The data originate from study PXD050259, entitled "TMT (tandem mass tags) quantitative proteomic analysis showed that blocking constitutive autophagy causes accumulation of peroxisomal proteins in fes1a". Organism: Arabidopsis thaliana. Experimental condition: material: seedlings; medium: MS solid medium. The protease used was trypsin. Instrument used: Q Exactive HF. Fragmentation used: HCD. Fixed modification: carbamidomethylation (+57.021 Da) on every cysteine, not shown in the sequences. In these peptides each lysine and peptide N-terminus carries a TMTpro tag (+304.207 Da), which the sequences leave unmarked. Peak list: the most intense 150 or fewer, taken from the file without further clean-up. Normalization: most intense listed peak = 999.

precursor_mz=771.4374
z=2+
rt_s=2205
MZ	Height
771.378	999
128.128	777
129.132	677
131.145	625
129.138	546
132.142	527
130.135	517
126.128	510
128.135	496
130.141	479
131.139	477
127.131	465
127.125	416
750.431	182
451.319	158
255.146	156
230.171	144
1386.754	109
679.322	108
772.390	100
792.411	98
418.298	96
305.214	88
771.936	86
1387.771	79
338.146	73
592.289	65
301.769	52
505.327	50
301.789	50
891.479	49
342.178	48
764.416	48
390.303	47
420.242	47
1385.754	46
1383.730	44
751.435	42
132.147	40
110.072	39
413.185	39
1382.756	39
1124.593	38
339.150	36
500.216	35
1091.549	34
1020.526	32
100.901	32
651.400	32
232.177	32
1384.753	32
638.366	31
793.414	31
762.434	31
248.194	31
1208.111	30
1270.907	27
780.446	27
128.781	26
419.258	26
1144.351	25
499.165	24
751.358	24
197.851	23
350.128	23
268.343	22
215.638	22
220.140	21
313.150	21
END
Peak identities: 451.319 = y1, 651.400 = y3, 780.446 = y4, 1124.593 = y7, 418.298 = b1, 505.327 = b2, 762.434 = b4, 891.479 = b5, 1020.526 = b6, 1091.549 = b7, 390.303 = a1, 305.214 = intact tag, 126.128 = reporter ion, 127.125 = reporter ion, 127.131 = reporter ion, 128.128 = reporter ion, 128.135 = reporter ion, 129.132 = reporter ion, 129.138 = reporter ion, 130.135 = reporter ion, 130.141 = reporter ion, 131.139 = reporter ion, 131.145 = reporter ion, 132.142 = reporter ion, 132.147 = reporter ion
Plausible peptides:
1. ISQEEEAK, 0.99
Chemical formula: C54[13C]14H114N12[15N]4O23; Calculated mass: 1540.8594 Da; Precursor error: +0.6 ppm; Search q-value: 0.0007